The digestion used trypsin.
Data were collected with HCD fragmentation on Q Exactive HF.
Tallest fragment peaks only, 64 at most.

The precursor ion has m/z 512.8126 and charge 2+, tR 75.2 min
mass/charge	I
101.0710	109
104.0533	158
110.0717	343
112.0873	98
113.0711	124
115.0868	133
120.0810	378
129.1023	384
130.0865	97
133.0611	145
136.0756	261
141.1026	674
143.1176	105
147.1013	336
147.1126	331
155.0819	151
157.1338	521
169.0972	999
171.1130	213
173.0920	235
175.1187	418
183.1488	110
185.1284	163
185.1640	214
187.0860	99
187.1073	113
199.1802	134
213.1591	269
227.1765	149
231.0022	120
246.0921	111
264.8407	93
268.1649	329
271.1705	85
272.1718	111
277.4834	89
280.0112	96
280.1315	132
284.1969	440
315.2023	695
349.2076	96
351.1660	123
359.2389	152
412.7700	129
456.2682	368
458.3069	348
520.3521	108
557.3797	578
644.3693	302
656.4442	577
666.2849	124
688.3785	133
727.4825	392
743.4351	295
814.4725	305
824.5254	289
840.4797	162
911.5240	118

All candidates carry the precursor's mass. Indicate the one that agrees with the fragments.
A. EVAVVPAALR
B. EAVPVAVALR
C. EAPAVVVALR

Select C (EAPAVVVALR).

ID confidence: very strong, 99%
What each peak is: 112.0873 is R-NH3 immonium | 173.0920 is a2 | 175.1187 is y1 | 268.1649 is int PAV | 280.1315 is b3-H2O | 284.1969 is int VAL | 351.1660 is b4-H2O | 359.2389 is y3 | 412.7700 is y8^2 | 458.3069 is y4 | 557.3797 is y5 | 656.4442 is y6 | 727.4825 is y7 | 824.5254 is y8